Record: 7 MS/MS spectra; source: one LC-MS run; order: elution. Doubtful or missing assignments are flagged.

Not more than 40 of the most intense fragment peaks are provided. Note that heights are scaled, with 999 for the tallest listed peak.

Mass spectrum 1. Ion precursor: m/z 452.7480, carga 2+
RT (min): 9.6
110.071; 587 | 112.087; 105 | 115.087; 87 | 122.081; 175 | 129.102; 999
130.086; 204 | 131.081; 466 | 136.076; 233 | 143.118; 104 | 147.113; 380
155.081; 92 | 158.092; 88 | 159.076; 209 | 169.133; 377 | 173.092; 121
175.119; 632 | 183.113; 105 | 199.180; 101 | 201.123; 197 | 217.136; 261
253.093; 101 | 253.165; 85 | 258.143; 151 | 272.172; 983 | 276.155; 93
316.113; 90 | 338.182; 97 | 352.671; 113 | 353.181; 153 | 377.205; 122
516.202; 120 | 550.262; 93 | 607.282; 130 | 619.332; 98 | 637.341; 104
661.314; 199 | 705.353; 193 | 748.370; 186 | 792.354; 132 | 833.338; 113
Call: KAPFDQAK
Match confidence: high, 90%
Formula: C41H65N11O12; Precursor neutral mass: 903.481 Da
Annotated peaks:
129.102: y1-H2O
147.113: y1
130.086: y1-NH3
201.123: y2-NH3
705.353: y6
353.181: y6++
183.113: b2-NH3

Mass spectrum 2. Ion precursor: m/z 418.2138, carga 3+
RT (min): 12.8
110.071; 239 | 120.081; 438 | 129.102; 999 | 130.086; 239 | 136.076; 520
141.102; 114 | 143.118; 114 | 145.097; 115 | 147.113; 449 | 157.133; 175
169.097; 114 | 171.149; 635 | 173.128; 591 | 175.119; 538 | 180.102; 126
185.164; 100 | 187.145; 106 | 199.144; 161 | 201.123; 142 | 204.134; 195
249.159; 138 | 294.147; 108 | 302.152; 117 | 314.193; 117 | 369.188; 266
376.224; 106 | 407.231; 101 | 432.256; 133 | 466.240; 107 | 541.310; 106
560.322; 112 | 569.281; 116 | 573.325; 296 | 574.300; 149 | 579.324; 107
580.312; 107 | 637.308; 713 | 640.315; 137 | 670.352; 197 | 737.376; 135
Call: ETITAPAEGHAR
Match confidence: high, 90%
Formula: C52H85N17O19; Precursor neutral mass: 1251.620 Da
Annotated peaks:
175.119: y1
369.188: y7++
110.071: H immonium
640.315: y6
569.281: y5

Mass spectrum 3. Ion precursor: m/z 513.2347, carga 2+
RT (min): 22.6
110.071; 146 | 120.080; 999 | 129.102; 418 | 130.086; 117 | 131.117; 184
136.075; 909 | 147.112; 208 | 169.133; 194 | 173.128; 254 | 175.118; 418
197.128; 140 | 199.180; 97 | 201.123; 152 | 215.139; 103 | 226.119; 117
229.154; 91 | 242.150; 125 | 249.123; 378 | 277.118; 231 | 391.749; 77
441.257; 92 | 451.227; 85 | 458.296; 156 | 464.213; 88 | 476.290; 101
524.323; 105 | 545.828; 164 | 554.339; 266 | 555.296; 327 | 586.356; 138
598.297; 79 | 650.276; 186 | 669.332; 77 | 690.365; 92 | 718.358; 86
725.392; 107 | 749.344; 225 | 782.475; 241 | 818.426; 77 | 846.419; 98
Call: FEVGEGMEK
Match confidence: very high, 99%
Formula: C44H68N10O16S; Precursor neutral mass: 1024.455 Da
Annotated peaks:
120.080: F immonium
129.102: y1-H2O
249.123: a2
277.118: b2
749.344: y7
147.112: y1
650.276: y6
130.086: y1-NH3
464.213: y4

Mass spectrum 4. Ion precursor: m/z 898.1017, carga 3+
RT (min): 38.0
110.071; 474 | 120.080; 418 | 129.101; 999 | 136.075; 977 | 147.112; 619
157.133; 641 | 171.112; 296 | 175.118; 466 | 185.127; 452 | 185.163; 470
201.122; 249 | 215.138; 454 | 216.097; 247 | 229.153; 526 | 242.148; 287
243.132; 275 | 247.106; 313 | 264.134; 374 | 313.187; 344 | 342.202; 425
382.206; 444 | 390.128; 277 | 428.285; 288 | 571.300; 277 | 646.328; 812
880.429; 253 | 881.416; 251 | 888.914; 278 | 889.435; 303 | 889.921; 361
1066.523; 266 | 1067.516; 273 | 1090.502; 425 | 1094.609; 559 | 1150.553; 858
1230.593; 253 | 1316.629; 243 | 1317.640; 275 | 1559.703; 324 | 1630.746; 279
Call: ALQSIGYDTIASGDSHNDLGMIQASK
Match confidence: low, 60%
Precursor neutral mass: 2691.283 Da
Annotated peaks:
129.101: y1-H2O
136.075: Y immonium
157.133: a2
147.112: y1
110.071: H immonium
185.127: b2
382.206: b4-H2O
1090.502: y21++
313.187: b3
1559.703: y15
1630.746: y16
216.097: int(ASG)

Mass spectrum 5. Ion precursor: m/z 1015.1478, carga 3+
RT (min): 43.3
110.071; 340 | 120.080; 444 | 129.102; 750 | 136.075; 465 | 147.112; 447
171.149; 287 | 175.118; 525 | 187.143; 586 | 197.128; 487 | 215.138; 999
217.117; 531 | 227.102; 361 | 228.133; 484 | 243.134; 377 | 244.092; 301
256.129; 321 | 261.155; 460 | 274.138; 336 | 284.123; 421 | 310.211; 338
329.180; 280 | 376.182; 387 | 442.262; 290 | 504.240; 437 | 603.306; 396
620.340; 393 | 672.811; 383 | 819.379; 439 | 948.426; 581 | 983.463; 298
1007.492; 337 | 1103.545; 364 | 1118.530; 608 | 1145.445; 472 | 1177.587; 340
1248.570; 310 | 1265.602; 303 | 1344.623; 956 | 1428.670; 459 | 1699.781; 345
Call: LTLNLGYSHPVEMEDPEGLESEVQDNK
Match confidence: high, 90%
Formula: C130H203N33O49S; Precursor neutral mass: 3042.422 Da
Annotated peaks:
215.138: b2
1344.623: y12
129.102: y1-H2O
1118.530: y10
187.143: a2
948.426: y8
197.128: b2-H2O
228.133: int(LN)
136.075: Y immonium
261.155: y2
147.112: y1
819.379: y7
504.240: y4
284.123: int(PEG)
603.306: y5
376.182: y3
672.811: y12++
243.134: int(LE)
227.102: int(PE)
1699.781: b15
110.071: H immonium
310.211: b3-H2O
244.092: int(QD)
442.262: b4
329.180: int(TLN)

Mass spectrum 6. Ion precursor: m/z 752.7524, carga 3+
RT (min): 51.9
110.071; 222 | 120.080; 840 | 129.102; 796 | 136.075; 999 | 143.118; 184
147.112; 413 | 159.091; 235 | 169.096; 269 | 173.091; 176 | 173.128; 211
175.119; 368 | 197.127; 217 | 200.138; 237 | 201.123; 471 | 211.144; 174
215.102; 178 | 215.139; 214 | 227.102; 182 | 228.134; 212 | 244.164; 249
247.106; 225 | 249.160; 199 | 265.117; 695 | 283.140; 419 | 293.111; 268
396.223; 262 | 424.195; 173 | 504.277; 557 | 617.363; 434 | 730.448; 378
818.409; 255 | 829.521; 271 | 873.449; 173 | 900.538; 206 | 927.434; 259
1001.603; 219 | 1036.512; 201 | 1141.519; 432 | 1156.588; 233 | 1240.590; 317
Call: AKELAADLNTEVTAVLLGSNVK
Match confidence: high, 90%
Formula: C98H170N26O34; Precursor neutral mass: 2255.235 Da
Annotated peaks:
129.102: y1-H2O
504.277: y5
617.363: y6
147.112: y1
730.448: y7
829.521: y8
200.138: b2
1156.588: b11
1001.603: y10
900.538: y9

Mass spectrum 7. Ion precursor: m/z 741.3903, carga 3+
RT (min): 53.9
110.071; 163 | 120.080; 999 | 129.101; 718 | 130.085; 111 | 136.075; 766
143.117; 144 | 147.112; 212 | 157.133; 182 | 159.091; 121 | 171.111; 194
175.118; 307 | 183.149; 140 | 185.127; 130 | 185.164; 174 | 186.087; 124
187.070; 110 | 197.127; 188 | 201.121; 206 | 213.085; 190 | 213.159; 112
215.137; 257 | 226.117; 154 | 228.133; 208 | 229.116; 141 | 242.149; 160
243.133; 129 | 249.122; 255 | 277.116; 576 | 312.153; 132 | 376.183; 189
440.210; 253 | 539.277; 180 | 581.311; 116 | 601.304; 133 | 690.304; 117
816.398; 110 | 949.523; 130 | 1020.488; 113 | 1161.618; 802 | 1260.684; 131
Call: FEVFPDVQVPDFSAVELKR
Match confidence: high, 90%
Formula: C104H156N24O30; Precursor neutral mass: 2221.149 Da
Annotated peaks:
120.080: F immonium
1161.618: y10
277.116: b2
175.118: y1
249.122: a2
440.210: int(PDVQ)
376.183: b3
539.277: int(PDVQV)
312.153: int(PDV)
1260.684: y11
581.311: y10++

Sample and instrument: Conditions of this sample: organism: human gut metagenome; material: feces (ex vivo cultured gut microbiota). Cleavage enzyme: trypsin. Recorded with HCD fragmentation (instrument: Orbitrap Exploris 480).